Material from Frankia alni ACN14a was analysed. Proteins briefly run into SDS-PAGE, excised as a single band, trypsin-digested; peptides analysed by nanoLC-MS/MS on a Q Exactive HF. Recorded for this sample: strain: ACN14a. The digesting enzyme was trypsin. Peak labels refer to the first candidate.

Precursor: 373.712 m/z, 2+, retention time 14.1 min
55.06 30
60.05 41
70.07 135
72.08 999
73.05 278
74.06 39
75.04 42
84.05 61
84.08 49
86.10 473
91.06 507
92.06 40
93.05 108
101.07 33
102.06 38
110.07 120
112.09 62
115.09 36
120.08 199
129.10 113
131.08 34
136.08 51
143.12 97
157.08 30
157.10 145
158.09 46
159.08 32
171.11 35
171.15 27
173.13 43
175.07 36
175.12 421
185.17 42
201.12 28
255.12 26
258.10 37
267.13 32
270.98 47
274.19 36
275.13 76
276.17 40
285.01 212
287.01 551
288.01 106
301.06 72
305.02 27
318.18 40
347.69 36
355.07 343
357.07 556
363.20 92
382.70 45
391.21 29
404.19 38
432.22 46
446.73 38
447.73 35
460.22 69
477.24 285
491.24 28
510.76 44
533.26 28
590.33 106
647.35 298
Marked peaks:
- y1+ +R, 175.12
- y2+ +T, 276.17
- y3+ +S, 363.20
- y4+ +N, 477.24
- y5+ +L, 590.33
- y6+ +G, 647.35
- b2+ +VG, 157.10
- y1-NH3+, 158.09
- y4-NH3+, 460.22
- a2+, 129.10
- imm(S), 60.05
- imm(V), 72.08
- imm(T), 74.06
- imm(L/I), 86.10
- imm(R-NH3), 112.09
Match: VGLNSTR
ID confidence: 99%
Alternative assignments: none in contention
PTMs: none
Chemical formula: C30H55N11O11
Calculated monoisotopic mass: 745.4083 Da
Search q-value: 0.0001
Protein: Broad-specificity linear acyl-CoA dehydrogenase FadE5 (FRAAL0066, Q0RUJ1)
Stretches of unproven order: none